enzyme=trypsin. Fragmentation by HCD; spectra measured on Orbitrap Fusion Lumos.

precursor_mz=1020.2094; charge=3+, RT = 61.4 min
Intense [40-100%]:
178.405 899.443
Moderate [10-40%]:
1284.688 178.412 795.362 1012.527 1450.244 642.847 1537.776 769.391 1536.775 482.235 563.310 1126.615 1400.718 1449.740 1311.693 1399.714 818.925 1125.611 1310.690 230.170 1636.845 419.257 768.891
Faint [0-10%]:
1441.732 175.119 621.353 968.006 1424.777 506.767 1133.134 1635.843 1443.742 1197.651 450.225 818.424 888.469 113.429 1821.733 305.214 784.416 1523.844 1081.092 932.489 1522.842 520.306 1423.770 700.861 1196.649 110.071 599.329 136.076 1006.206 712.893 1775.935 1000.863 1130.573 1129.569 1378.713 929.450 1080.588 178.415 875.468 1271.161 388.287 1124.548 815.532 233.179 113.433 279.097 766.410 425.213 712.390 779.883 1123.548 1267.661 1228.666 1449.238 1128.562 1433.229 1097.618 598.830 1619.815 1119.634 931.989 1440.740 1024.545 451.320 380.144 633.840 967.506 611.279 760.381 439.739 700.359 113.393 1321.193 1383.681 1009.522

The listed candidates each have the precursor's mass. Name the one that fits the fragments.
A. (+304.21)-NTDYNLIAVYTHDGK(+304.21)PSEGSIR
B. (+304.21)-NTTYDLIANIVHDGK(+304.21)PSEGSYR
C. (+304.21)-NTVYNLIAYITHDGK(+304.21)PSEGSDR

B, that is, (+304.21)-NTTYDLIANIVHDGK(+304.21)PSEGSYR.

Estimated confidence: near certain, 99%
What each peak is: 110.071 -> imm H | 136.076 -> imm Y | 175.119 -> y1 | 279.097 -> internal YD | 305.214 -> cleaved tag | 380.144 -> internal TYD | 419.257 -> b1 | 425.213 -> y3 | 482.235 -> y4 | 520.306 -> b2 | 611.279 -> y5 | 621.353 -> b3 | 633.840 -> y9-H2O(2+) | 642.847 -> y9(2+) | 700.359 -> y10(2+) | 760.381 -> y11-NH3(2+) | 766.410 -> b4-H2O | 768.891 -> y11(2+) | 769.391 -> y11(2+) isotope | 784.416 -> b4 | 795.362 -> y7 | 818.424 -> y12(2+) | 818.925 -> y12(2+) isotope | 899.443 -> b5 | 931.989 -> y14(2+) | 967.506 -> y15(2+) | 1012.527 -> b6 | 1080.588 -> y17(2+) | 1081.092 -> y17(2+) isotope | 1097.618 -> a7 | 1125.611 -> b7 | 1126.615 -> b7 isotope | 1196.649 -> b8 | 1197.651 -> b8 isotope | 1267.661 -> y9-NH3 | 1284.688 -> y9 | 1310.690 -> b9 | 1311.693 -> b9 isotope | 1399.714 -> y10 | 1400.718 -> y10 isotope | 1423.770 -> b10 | 1424.777 -> b10 isotope | 1522.842 -> b11 | 1523.844 -> b11 isotope | 1536.775 -> y11 | 1537.776 -> y11 isotope | 1635.843 -> y12 | 1636.845 -> y12 isotope